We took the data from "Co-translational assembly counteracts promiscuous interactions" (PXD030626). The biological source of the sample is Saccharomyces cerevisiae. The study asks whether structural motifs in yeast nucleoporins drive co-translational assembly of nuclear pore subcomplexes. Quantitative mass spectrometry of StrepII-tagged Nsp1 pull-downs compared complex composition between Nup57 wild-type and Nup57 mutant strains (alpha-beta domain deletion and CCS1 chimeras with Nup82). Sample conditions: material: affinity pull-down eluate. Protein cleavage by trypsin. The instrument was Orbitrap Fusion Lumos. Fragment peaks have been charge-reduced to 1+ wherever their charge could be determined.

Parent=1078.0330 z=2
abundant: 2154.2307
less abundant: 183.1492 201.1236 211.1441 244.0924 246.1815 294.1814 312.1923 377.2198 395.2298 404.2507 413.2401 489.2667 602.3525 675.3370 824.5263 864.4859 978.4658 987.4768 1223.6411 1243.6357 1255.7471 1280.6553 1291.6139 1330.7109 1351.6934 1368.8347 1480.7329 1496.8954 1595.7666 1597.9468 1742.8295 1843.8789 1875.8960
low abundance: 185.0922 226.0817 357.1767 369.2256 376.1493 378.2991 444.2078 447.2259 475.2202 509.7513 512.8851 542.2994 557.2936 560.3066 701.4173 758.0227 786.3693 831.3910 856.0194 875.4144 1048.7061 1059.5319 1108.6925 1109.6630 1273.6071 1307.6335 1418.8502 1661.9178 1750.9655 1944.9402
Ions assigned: 246.1815 is y(2) +VK | 489.2667 is y(4) +NE | 602.3525 is y(5) +L | 701.4173 is y(6) +V | 864.4859 is y(7) +Y | 1223.6411 is y(10) +FPD | 1280.6553 is y(11) +G | 1351.6934 is y(12) +A | 1480.7329 is y(13) +E | 1595.7666 is y(14) +D | 1742.8295 is y(15) +F | 1843.8789 is y(16) +T | 1944.9402 is y(17) +T | 211.1441 is b(2) +PI | 312.1923 is b(3) +T | 413.2401 is b(4) +T | 560.3066 is b(5) +F | 675.3370 is b(6) +D | 875.4144 is b(8) +EA | 1059.5319 is y(9)-NH3 | 294.1814 is b(3)-H2O | 395.2298 is b(4)-H2O | 542.2994 is b(5)-H2O | 786.3693 is b(7)-H2O | 183.1492 is a(2) | 226.0817 is int NE-H2O | 244.0924 is int NE | 357.1767 is int LNE | 376.1493 is int PDY | 475.2202 is int PDYV
Proposed sequence: PITTFDEAGFPDYVLNEVK
Confidence in the match: 99%
Calculated monoisotopic mass: 2154.0521 Da; Precursor error: -0.3 ppm; Explained intensity: 49%; Bonds covered: 13 of 18; Protein match: ATP-dependent RNA helicase DBP2 (DBP2, P24783); Order not fixed by the main ion series: P1-I2, F10-D12, N16-E17, V18-K19